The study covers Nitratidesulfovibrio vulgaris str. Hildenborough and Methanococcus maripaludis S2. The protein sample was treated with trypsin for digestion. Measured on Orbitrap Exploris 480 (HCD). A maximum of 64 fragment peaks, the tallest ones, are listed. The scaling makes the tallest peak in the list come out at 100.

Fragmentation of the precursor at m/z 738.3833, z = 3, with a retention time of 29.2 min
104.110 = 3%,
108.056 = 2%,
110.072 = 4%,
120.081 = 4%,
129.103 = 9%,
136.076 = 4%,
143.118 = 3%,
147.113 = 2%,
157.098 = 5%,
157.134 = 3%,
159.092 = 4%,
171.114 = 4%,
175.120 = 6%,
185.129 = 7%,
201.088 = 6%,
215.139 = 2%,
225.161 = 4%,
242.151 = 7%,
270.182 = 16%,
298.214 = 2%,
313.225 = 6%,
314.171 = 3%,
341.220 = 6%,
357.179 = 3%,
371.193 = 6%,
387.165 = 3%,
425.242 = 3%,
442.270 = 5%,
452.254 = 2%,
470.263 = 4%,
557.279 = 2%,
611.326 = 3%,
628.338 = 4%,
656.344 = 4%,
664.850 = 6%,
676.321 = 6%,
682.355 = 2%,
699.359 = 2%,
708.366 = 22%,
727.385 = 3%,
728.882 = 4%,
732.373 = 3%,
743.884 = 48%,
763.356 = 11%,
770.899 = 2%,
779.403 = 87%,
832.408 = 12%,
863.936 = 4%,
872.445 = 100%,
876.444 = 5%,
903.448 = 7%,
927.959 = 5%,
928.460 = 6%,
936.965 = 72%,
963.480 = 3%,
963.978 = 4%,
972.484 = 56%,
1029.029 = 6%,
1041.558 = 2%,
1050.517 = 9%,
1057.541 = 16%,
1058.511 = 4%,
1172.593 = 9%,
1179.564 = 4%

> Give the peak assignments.
175.12 (y1 +R); 676.32 (y6); 763.36 (y7 +S); 876.44 (y8 +L); 1172.59 (y11 +PAQ); 664.85 (y12 2+ +R); 708.37 (y13 2+ +S); 743.88 (y14 2+ +A); 779.40 (y15 2+ +A); 872.45 (y16 2+ +W); 936.97 (y17 2+ +E); 972.48 (y18 2+ +A); 1029.03 (y19 2+ +L); 1057.54 (y20 2+ +G); 157.10 (b2 +VG); 270.18 (b3 +L); 341.22 (b4 +A); 470.26 (b5 +E); 656.34 (b6 +W); 727.39 (b7 +A); 1041.56 (b10 +ASR); 1058.51 (y10-NH3); 699.36 (y13-H2O 2+); 863.94 (y16-NH3 2+); 927.96 (y17-H2O 2+); 928.46 (y17-NH3 2+); 963.48 (y18-H2O 2+); 963.98 (y18-NH3 2+); 452.25 (b5-H2O); 129.10 (a2); 313.23 (a4); 442.27 (a5); 143.12 (int GL-CO); 157.13 (int LA-CO); 171.11 (int GL); 185.13 (int LA); 201.09 (int AE); 242.15 (int QL); 314.17 (int LAE); 371.19 (int GLAE); 387.17 (int AEW); 159.09 (immonium W)

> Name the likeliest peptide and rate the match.
VGLAEWAASRPAQLSGGMQQR, 99%

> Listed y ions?
y1, y6, y7, y8, y11, y12, y13, y14, y15, y16, y17, y18, y19 and y20.